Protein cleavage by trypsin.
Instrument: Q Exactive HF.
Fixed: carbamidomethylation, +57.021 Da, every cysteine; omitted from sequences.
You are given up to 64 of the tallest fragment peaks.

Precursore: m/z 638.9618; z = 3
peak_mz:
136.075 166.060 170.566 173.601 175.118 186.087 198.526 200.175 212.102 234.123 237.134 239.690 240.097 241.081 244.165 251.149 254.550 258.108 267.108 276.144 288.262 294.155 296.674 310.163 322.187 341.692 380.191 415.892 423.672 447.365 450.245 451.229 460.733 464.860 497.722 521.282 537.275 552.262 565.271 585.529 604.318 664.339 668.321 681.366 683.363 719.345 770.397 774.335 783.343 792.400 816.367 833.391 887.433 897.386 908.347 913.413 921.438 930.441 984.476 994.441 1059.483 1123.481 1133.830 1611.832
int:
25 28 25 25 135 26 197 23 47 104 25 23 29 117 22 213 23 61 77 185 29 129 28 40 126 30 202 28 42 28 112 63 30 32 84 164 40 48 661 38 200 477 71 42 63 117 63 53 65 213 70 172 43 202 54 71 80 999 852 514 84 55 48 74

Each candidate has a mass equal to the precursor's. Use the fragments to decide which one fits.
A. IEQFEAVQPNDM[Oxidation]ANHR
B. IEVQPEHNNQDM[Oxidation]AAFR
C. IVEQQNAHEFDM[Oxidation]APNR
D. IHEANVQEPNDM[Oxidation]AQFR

Best fit: D

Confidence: confident
Assignments: y1 at 175.118 | y2 at 322.187 | y3 at 450.245 | y4 at 521.282 | y5 at 668.321 | y6 at 783.343 | y7 at 897.386 | y8 at 994.441 | y8++ at 497.722 | y9 at 1123.481 | b2 at 251.149 | b3 at 380.191 | b4 at 451.229 | b5 at 565.271 | b6 at 664.339 | b7 at 792.400 | b8 at 921.438 | y5-CH4SO at 604.318 | y6-CH4SO at 719.345 | y7-CH4SO at 833.391 | y8-CH4SO at 930.441 | y9-CH4SO at 1059.483 | a5 at 537.275 | int(AN) at 186.087 | int(PN) at 212.102 | int(QE-H2O) at 240.097 | int(QE) at 258.108 | int(HE) at 267.108
Probable co-eluting peptide: GVHPIYYGESR [z=2] - b3 at 294.155 | y6 at 774.335 | b8 at 887.433 | y8 at 984.476